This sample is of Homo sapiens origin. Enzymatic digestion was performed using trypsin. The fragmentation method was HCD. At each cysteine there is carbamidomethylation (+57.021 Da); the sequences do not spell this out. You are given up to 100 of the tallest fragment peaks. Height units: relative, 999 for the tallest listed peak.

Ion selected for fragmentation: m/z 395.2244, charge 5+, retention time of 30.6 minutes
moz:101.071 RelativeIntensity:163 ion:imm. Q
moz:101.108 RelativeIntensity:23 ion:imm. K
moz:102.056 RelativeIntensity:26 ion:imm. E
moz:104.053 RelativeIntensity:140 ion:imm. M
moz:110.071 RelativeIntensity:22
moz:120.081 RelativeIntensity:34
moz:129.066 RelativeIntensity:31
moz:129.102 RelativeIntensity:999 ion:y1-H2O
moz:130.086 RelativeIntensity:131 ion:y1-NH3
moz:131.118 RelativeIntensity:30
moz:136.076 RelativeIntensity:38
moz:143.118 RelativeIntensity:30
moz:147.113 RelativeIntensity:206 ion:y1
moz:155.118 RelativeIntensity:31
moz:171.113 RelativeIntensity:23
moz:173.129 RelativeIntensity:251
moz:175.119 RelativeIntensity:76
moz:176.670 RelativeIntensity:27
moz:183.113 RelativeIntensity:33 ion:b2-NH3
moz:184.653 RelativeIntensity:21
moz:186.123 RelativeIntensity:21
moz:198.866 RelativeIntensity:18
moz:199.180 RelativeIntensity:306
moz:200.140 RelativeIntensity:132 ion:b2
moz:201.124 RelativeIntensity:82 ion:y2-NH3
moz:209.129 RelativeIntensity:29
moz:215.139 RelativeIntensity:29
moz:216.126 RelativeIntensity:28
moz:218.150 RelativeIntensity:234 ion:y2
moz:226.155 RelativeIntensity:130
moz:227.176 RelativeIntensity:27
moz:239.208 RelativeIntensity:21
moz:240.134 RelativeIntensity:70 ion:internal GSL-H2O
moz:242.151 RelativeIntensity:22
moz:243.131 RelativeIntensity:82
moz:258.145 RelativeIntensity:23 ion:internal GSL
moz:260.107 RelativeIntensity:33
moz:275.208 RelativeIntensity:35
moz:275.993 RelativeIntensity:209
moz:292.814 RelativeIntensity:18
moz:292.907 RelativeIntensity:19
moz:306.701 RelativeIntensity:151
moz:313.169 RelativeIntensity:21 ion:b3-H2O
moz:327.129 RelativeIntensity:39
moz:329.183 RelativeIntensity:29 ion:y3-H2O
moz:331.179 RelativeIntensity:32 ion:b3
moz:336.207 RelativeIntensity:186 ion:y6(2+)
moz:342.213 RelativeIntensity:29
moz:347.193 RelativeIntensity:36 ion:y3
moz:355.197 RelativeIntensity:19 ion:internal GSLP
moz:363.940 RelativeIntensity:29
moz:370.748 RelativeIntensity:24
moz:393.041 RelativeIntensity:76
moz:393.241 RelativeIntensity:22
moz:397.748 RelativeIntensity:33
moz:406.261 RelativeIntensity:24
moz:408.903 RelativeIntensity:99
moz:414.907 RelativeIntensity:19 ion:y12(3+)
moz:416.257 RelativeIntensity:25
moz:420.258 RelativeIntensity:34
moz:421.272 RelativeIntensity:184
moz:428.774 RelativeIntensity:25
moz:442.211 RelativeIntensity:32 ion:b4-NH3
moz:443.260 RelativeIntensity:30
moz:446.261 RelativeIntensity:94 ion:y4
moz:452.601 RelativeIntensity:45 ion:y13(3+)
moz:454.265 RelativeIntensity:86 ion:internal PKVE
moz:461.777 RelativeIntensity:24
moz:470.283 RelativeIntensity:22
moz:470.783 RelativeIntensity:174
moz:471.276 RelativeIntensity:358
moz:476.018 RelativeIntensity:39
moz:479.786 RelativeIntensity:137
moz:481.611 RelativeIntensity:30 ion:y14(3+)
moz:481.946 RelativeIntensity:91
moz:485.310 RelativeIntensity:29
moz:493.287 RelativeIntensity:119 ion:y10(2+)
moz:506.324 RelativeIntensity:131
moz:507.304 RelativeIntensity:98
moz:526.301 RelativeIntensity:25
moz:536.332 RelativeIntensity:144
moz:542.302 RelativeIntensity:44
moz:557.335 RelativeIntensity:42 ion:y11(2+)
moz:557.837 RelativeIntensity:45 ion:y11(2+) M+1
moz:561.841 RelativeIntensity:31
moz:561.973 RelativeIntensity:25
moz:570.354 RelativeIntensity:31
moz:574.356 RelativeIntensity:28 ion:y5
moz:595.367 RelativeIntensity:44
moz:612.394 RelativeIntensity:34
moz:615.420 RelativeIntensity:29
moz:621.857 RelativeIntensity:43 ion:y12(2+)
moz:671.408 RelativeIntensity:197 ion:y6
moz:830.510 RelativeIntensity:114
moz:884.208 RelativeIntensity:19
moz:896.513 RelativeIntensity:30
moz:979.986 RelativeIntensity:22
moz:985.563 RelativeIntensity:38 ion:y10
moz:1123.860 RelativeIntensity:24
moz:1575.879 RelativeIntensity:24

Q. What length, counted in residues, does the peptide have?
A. Number of residues: 19.

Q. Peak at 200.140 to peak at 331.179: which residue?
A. The distance between the peaks is 131.039, which fits the residue mass of methionine (M), 131.040.

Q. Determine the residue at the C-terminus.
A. It is lysine (K).

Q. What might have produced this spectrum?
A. AKMQASIEKGGSLPKVEAK
Match confidence: confident
Also possible: none

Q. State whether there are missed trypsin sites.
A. Missed after K2, K9 and K15; count 3.